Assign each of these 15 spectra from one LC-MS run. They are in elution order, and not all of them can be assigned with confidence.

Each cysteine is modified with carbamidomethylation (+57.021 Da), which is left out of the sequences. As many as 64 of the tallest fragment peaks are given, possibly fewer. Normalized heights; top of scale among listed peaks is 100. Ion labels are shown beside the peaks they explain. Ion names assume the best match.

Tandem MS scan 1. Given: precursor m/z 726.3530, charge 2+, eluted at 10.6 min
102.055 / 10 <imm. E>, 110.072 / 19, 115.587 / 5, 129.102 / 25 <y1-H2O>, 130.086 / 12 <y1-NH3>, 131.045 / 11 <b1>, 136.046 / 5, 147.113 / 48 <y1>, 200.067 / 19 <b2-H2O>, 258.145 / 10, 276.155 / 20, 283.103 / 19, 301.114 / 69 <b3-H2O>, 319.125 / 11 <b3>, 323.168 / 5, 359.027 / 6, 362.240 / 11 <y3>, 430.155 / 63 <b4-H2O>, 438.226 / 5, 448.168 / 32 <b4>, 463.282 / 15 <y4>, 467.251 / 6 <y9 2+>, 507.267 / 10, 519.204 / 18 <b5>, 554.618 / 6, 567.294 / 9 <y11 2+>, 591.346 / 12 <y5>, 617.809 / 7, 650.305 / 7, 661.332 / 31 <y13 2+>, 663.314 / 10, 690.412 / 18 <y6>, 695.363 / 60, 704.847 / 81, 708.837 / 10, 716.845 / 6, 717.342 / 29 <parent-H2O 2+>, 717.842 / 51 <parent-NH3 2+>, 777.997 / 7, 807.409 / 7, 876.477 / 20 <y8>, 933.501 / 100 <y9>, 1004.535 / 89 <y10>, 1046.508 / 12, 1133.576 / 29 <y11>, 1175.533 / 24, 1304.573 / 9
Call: [+43.0058]-SSTEAGGEVQTSKK
Match probability: 0.99
Molecular formula: C57H98N18O26
Species: Homo sapiens

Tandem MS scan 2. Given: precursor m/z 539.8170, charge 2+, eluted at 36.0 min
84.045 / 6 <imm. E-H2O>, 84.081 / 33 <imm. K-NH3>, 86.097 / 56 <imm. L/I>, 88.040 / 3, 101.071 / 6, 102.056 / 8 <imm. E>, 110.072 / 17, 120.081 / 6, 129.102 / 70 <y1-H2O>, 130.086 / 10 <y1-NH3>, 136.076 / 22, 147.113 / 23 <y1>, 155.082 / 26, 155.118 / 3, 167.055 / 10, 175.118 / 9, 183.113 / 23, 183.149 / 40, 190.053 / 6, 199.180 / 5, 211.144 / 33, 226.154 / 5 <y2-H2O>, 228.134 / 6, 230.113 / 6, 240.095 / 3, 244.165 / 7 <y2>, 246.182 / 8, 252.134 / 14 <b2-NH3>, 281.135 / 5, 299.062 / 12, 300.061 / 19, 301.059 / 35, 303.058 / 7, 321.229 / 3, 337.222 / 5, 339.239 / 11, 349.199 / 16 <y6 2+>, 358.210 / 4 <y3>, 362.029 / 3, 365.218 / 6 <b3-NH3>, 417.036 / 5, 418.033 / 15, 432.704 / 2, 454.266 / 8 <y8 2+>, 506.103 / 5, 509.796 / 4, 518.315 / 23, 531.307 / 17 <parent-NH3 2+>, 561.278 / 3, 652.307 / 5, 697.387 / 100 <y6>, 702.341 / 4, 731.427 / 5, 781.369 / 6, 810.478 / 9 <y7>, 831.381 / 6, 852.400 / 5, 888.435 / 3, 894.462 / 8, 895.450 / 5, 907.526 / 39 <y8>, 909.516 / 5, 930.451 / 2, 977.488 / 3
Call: [+43.0058]-KPIPLENPK
Match probability: 0.99
Molecular formula: C49H83N13O14
Species: Homo sapiens

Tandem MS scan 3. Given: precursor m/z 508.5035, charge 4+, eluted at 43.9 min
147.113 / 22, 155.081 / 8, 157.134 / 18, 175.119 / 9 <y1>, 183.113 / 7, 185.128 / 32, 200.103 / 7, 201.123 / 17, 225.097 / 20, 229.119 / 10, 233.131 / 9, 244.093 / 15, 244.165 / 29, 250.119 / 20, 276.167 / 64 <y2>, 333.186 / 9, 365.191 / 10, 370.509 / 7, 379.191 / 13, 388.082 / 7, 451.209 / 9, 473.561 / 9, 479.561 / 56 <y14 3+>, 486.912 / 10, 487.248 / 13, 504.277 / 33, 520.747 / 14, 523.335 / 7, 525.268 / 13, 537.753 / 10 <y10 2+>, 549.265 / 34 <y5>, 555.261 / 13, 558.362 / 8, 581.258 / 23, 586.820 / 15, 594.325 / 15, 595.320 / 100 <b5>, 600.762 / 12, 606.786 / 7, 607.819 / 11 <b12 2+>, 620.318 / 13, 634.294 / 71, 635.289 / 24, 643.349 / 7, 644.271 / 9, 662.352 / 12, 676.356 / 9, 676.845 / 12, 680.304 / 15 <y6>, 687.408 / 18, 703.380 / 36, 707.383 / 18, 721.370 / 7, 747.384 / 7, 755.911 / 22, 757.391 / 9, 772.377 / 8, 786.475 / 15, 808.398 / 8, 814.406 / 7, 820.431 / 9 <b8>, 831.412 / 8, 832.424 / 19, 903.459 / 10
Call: [-17.0265]-QIVRDPGAHSLGHMSADTR
Match probability: 0.90
Molecular formula: C84H135N29O28S
Species: Homo sapiens

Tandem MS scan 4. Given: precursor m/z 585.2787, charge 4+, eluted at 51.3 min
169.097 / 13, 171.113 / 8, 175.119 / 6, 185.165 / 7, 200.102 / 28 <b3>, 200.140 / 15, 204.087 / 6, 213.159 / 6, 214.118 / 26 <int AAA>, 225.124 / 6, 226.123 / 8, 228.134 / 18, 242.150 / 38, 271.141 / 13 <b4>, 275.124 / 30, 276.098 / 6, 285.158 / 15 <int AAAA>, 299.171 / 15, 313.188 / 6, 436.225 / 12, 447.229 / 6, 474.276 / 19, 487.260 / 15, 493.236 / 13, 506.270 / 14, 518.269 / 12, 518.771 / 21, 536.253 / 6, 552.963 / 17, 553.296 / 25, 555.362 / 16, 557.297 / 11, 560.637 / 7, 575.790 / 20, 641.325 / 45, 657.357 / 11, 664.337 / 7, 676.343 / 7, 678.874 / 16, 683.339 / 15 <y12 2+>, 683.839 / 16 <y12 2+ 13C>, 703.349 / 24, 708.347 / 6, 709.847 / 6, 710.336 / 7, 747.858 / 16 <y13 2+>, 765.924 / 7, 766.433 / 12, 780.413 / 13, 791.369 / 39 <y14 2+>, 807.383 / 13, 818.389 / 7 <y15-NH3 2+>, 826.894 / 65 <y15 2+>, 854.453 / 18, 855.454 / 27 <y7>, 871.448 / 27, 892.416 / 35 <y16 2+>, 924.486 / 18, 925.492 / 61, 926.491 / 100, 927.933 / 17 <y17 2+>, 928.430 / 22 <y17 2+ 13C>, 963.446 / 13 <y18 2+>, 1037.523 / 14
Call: GAAAAAAAMASETSGHQGYQGFRK
Match probability: 0.90
Molecular formula: C98H152N32O33S
Species: Homo sapiens

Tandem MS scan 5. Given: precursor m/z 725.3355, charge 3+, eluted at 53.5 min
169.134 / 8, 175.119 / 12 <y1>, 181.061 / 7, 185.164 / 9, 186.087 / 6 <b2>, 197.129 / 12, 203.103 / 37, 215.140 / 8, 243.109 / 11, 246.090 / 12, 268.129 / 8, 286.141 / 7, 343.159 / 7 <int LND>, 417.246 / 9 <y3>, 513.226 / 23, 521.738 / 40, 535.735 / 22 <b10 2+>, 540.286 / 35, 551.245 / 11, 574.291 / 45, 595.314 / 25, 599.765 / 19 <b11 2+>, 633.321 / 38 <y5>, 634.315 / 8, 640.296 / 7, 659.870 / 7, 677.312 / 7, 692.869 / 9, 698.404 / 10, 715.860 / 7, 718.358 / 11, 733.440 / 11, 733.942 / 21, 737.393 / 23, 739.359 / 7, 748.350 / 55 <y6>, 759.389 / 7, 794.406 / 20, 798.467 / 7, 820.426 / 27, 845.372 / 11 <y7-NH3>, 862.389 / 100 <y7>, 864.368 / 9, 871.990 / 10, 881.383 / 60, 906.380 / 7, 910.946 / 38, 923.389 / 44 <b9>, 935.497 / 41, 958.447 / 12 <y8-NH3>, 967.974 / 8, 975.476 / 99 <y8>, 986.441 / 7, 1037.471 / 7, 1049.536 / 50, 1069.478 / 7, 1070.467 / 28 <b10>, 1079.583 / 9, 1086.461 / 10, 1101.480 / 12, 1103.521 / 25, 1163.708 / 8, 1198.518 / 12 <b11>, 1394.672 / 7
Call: ANNLHSGDNFQLNDSEIER picked at isotope +1
Match probability: 0.90
Molecular formula: C89H137N29O35
Species: Homo sapiens

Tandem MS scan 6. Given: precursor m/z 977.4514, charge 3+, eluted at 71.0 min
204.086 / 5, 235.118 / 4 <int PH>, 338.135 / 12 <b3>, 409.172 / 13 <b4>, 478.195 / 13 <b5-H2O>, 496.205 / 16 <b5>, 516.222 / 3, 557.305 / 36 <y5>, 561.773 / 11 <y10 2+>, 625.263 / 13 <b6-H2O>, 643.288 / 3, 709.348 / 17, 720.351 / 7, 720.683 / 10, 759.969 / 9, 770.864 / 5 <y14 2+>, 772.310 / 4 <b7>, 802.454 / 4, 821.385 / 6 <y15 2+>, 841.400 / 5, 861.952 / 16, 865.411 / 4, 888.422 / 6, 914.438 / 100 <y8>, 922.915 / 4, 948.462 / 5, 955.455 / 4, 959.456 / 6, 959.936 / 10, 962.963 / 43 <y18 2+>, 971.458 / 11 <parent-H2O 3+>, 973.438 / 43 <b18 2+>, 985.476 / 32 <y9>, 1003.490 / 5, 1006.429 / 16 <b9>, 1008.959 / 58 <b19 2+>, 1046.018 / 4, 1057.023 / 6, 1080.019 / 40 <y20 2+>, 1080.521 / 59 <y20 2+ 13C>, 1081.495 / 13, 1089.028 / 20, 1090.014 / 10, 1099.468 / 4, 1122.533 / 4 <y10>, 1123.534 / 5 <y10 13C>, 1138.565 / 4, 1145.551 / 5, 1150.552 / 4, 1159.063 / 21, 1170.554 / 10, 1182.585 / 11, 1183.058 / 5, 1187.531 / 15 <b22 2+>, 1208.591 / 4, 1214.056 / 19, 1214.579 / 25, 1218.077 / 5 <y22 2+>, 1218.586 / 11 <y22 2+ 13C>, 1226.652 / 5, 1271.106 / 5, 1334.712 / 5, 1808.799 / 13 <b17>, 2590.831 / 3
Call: [-17.0265]-QPEASFEPHPSVTPTGYHAPMEPPTSR
Match probability: 0.90
Molecular formula: C130H188N34O42S
Species: Homo sapiens

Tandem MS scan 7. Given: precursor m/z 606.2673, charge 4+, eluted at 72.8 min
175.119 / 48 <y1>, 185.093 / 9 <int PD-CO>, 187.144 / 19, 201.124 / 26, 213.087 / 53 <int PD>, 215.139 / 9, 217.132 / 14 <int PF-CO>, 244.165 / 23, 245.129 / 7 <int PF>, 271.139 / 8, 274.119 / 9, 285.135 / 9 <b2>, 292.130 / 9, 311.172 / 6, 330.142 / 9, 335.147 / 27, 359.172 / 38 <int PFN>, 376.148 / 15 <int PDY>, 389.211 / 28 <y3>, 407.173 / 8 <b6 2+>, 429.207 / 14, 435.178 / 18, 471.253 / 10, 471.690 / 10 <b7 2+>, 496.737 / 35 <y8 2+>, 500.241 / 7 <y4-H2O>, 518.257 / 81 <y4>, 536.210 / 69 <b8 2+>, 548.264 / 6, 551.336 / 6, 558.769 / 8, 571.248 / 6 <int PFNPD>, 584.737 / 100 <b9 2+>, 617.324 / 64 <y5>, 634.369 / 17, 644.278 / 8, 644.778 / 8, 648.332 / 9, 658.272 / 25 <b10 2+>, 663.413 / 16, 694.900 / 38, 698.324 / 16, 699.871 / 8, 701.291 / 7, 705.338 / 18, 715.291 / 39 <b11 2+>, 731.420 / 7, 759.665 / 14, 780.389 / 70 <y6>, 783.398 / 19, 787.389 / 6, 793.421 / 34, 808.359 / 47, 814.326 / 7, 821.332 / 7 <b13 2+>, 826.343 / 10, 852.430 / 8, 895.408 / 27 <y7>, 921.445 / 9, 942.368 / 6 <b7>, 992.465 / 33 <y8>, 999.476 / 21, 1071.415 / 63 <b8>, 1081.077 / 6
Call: HFFHEDEEPFNPDYVEVDR picked at isotope +1
Match probability: 0.90
Molecular formula: C110H145N27O36
Species: Homo sapiens

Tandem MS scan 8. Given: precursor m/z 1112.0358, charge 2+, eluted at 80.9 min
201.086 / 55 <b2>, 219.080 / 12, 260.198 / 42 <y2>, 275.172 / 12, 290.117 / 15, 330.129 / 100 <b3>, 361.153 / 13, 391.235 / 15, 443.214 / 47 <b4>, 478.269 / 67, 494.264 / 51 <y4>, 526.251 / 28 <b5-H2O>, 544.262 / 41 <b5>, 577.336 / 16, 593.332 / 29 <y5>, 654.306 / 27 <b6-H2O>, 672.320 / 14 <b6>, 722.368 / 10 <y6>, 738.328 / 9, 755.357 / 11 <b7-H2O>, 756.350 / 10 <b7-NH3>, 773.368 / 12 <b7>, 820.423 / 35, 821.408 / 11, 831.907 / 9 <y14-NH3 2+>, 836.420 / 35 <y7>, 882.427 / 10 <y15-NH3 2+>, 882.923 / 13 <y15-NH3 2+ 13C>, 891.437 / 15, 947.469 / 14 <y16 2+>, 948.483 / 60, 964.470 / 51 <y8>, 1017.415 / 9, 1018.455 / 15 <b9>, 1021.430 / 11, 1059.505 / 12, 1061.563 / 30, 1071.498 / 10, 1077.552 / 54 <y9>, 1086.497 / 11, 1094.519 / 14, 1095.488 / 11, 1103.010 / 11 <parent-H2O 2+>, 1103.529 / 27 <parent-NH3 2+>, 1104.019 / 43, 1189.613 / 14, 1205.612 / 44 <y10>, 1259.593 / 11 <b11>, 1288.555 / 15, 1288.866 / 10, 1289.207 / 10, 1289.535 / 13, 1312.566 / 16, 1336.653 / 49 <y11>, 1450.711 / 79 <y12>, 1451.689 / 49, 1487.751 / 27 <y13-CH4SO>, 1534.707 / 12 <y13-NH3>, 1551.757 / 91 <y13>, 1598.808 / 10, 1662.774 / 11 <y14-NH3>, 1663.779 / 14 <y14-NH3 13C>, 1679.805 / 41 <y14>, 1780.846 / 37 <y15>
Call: AEELTQTNMQLQNEVSM[+15.9949]LK
Match probability: 0.80
Alternatives: AEELTQTNM[+15.9949]QLQNEVSMLK - 0.15
Localization is not certain.
Species: Homo sapiens

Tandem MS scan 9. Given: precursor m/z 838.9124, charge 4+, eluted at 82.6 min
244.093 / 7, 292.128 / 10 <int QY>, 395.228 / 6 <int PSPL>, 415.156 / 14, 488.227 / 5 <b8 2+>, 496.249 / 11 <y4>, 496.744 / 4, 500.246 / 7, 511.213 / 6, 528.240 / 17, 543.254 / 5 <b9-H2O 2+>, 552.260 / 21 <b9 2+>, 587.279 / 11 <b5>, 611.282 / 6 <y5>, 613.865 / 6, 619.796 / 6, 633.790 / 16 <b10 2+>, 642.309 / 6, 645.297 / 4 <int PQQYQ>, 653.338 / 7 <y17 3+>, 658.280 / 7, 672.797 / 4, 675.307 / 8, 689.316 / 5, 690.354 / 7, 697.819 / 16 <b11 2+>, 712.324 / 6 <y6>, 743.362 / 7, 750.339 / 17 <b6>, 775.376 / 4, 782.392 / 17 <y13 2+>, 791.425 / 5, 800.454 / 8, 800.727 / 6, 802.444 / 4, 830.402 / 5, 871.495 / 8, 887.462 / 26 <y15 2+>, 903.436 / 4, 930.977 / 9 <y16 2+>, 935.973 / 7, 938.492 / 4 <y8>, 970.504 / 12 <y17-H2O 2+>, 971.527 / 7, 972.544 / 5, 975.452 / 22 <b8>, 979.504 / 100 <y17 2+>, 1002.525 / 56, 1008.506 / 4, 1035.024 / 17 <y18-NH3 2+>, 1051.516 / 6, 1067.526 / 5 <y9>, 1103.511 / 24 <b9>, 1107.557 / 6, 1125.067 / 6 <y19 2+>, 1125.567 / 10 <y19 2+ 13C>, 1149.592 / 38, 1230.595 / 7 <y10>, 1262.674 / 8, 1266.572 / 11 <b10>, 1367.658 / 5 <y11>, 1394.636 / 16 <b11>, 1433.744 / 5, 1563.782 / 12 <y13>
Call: AEETRYPQQYQPSPLPVHYELLTDGYTR picked at isotope +1
Match probability: 0.90
Molecular formula: C151H223N39O48
Species: Homo sapiens

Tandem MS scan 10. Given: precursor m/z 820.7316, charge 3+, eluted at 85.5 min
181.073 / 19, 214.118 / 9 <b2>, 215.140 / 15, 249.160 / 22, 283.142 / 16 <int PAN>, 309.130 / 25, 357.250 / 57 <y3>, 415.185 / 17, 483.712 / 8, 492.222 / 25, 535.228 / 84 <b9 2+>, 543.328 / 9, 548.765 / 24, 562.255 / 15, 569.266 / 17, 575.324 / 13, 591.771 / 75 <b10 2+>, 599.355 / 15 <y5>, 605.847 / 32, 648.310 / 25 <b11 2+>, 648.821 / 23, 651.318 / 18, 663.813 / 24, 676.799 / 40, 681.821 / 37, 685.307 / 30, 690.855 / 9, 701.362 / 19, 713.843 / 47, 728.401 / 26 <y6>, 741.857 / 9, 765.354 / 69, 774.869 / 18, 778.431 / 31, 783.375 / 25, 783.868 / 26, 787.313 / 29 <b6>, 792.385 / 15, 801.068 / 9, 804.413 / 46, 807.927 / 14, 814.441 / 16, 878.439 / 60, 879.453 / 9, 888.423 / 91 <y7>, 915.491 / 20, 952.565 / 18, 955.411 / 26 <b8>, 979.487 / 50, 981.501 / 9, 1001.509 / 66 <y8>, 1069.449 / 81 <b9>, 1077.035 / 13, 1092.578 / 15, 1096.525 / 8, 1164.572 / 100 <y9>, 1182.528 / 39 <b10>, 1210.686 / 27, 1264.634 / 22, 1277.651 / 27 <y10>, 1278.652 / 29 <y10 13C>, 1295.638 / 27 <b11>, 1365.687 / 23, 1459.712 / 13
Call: NVFHCEPANILYICENQPLK picked at isotope +1
Match probability: 0.90
Molecular formula: C109H167N29O32S2
Species: Homo sapiens

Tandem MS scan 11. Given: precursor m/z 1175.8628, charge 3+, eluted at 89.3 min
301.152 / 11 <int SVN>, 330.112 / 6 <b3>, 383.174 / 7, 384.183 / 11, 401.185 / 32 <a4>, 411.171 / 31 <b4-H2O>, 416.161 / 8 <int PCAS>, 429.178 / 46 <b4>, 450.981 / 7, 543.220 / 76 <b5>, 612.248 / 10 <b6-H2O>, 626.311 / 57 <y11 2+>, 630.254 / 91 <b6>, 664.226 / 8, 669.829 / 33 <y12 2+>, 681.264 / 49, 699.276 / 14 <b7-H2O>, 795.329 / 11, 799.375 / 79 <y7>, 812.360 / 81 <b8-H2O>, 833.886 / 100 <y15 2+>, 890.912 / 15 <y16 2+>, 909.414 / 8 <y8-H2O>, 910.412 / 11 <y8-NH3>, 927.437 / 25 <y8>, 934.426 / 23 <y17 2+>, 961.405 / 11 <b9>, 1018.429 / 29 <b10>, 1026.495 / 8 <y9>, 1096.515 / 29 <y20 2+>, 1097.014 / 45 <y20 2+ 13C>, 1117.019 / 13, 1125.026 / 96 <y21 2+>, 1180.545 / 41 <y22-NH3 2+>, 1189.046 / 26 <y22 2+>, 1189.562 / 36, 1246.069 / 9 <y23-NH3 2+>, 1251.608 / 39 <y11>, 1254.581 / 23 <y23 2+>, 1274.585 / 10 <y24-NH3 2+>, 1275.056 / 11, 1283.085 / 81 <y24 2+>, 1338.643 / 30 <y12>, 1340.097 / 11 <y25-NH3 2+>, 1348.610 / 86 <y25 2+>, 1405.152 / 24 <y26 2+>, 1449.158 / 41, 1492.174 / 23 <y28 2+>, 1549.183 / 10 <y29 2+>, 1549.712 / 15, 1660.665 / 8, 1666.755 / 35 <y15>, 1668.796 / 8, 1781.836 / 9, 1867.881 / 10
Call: [-17.0265]-QMSVNSSIMGMQGPNLSNPCASPQVQPMHSEAK
Match probability: 0.99
Molecular formula: C144H233N43O50S5
Species: Homo sapiens

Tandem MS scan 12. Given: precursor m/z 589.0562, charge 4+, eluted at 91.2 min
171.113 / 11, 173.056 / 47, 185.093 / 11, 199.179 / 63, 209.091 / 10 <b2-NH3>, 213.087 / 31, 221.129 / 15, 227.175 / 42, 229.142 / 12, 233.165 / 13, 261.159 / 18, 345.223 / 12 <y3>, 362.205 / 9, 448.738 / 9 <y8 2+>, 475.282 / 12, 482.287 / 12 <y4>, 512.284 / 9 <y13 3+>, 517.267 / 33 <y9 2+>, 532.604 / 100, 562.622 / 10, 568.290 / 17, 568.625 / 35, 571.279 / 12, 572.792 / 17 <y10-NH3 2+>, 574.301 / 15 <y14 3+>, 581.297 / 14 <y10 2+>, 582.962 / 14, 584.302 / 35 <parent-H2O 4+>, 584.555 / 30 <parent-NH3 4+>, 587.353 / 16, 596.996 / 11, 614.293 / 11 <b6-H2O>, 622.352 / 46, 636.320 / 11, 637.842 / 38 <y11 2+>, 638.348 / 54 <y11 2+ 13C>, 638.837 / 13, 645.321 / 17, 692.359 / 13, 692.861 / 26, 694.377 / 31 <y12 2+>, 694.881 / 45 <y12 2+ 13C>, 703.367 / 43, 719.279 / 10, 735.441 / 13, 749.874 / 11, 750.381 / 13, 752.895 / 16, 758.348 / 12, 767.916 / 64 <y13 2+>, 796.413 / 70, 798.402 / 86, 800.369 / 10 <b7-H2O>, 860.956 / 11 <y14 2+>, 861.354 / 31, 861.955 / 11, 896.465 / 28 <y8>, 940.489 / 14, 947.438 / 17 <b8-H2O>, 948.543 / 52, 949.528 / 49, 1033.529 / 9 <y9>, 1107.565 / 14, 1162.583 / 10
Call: QPFTSAWFLLQHAQNTHGLR picked at isotope +1
Match probability: 0.90
Molecular formula: C108H158N32O28
Species: Homo sapiens

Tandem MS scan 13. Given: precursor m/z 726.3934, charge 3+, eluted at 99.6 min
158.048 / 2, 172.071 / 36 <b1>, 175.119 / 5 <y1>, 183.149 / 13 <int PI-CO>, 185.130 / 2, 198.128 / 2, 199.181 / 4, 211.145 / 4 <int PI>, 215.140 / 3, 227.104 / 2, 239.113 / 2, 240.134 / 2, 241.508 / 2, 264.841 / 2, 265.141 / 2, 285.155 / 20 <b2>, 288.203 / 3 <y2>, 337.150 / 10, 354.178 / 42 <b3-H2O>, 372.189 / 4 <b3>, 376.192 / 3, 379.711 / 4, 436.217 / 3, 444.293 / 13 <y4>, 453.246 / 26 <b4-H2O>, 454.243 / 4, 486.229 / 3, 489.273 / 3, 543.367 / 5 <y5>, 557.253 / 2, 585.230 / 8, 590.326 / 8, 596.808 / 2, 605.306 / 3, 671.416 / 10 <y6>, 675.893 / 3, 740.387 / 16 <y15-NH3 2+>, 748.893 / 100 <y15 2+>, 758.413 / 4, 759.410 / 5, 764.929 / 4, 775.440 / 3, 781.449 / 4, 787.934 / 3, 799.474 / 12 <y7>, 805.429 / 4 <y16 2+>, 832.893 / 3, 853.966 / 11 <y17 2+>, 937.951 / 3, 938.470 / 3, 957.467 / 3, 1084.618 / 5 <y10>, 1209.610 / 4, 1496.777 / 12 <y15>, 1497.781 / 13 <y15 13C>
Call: [+43.0058]-QLSVPIPGGSNGDIQQVGVIR
Match probability: 0.99
Molecular formula: C93H157N29O31
Species: Homo sapiens

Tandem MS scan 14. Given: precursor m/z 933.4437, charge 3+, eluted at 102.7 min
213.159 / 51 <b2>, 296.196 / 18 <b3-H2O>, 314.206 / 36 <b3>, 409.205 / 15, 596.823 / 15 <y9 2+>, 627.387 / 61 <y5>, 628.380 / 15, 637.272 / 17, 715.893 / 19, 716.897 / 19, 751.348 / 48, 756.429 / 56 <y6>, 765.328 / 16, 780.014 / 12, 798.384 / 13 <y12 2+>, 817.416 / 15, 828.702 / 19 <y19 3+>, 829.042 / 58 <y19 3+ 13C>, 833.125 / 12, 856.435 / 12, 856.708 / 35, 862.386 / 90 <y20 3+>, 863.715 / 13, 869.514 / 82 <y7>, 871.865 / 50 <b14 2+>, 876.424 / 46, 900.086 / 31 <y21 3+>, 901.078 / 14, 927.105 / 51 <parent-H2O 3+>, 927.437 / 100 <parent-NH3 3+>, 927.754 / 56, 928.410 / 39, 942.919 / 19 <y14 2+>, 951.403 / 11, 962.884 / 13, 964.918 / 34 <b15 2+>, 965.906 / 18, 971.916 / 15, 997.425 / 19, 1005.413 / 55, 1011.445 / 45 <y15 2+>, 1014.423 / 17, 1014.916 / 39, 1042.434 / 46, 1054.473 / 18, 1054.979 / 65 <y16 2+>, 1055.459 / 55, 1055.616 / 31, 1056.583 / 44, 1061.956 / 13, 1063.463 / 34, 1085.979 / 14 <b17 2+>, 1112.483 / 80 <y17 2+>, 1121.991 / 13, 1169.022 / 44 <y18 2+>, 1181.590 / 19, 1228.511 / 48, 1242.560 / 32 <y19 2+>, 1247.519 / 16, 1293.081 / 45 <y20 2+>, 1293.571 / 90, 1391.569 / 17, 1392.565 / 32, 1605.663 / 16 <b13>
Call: VLTFLDSHCECNEHWLEPLLER picked at isotope +1
Match probability: 0.90
Molecular formula: C123H185N33O38S2
Species: Homo sapiens

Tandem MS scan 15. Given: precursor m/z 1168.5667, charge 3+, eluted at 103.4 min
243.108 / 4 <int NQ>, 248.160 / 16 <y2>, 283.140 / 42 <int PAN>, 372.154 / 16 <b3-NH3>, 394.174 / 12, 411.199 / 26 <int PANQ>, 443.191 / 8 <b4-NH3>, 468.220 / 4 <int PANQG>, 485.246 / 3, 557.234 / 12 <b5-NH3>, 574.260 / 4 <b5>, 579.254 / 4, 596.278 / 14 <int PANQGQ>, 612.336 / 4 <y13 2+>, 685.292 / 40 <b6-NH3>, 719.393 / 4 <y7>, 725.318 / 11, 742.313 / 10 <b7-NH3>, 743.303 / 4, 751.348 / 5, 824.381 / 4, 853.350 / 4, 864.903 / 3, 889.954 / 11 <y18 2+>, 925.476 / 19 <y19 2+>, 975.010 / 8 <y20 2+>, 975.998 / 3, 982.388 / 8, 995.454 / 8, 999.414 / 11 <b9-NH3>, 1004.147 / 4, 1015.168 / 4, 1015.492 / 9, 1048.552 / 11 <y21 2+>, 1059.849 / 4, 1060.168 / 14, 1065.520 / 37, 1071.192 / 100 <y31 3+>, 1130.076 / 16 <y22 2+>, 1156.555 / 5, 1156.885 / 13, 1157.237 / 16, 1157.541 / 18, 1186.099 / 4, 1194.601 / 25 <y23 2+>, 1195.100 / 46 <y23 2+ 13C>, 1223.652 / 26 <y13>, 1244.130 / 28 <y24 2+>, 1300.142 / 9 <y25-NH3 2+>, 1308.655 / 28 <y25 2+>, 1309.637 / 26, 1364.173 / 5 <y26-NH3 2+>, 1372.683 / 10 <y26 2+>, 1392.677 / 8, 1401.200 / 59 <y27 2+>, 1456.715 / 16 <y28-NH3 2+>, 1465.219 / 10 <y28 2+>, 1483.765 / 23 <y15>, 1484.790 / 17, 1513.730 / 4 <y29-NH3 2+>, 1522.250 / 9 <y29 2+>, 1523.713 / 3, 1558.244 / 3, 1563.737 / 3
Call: QYPANQGQEVEYFVAGTHPYPPGPGVALTADTK picked at isotope +1
Match probability: 0.65
Alternatives: Q[+0.9840]YPANQGQEVEYFVAGTHPYPPGPGVALTADTK - 0.25
Deamidation and a 13C precursor both add about 1 Da.
Species: Homo sapiens

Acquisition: The sample was sourced from Homo sapiens. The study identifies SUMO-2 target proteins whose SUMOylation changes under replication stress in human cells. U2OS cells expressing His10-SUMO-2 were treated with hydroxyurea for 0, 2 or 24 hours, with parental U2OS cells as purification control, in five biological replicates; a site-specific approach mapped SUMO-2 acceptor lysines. The sample: strain: U2OS; treatment: hydroxyurea; time: 24 h; extract: His10-SUMO-2 conjugate purification (denaturing). Peptides were generated by digestion with trypsin. Peptide fragmentation: HCD.